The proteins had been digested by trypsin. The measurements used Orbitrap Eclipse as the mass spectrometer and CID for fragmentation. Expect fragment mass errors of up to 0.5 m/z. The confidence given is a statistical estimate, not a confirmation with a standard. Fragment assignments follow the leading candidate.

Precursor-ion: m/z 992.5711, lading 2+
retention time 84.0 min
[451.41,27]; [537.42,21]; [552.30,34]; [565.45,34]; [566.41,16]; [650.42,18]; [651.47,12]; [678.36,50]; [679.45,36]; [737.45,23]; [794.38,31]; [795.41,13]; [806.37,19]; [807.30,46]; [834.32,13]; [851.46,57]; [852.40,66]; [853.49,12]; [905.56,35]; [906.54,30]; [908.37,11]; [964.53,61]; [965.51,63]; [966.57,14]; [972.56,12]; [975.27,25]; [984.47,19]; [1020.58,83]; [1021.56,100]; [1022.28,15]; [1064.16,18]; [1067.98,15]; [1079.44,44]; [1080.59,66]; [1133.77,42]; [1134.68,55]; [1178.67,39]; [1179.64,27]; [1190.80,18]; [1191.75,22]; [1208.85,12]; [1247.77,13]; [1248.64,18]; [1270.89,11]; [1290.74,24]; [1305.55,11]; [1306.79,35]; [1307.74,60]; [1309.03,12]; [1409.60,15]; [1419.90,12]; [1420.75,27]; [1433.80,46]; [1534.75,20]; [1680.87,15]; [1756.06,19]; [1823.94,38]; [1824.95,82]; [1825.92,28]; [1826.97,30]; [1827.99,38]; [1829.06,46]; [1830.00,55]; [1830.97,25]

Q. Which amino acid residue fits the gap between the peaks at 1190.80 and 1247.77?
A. That is a gap of 56.97, so it matches glycine (G) (residue mass 57.02).

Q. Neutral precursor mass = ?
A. 1983.128 Da, calculated as (m/z − 1.00728) × 2.

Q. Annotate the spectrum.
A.
b6	1020.58
y7	964.53
y6	851.46
b3	678.36
y8	1079.44
b7	1133.77
y9	1178.67
b5	905.56
y10	1306.79
b2	565.45
y2	552.30
y5	794.38
y1	451.41
y9 M+1	1179.64
y4	737.45
a2	537.42
b4	806.37
a3	650.42
b8	1190.80
b2 M+1	566.41
b9	1247.77
y5 M+1	795.41
y11	1419.90

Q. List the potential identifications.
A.
1. [+304.2071]-PYIQVDIGGGQTK[+304.2071] (0.99)

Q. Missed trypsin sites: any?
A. It has none.

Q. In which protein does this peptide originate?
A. Endoplasmic reticulum chaperone BiP (Hspa5, P20029), residues 127 to 139.